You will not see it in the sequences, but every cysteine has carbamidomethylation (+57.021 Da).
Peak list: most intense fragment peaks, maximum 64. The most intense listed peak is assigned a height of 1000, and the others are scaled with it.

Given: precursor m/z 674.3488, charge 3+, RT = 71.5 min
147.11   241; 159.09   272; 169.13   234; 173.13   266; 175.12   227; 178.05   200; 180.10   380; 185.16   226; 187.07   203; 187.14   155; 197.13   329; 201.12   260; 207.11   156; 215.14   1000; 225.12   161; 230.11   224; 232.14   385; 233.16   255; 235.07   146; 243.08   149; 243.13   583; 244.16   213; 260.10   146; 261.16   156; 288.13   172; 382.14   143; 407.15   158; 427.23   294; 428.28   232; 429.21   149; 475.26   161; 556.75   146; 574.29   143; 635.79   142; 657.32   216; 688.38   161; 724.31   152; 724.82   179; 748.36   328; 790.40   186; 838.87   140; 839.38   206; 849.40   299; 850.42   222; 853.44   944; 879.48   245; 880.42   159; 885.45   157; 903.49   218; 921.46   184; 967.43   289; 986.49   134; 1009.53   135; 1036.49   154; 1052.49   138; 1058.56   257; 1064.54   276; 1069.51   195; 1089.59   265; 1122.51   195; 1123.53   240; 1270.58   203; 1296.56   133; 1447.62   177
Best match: QLVEDLGEQGVPVYSYPK
Estimated probability: 0.90
Mods: none | Elemental formula: C92H141N21O30 | Bonds covered: 6 of 17 | From protein: Fatty acid synthase (100121447, A0A7M7GC03) | Residues: 1085-1102 | Measured neutral mass: 2020.025 Da
Peak labels:
- 147.11: y1
- 244.16: y2
- 657.32: y5
- 853.44: y7
- 427.23: y7(2+)
- 1009.53: y9
- 1069.51: b10
- 225.12: b2-NH3
- 1052.49: b10-NH3

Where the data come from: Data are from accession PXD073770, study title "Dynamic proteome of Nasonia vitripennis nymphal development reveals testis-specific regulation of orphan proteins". Taxon: Nasonia vitripennis. Cleaved with trypsin. Acquired on Q Exactive HF.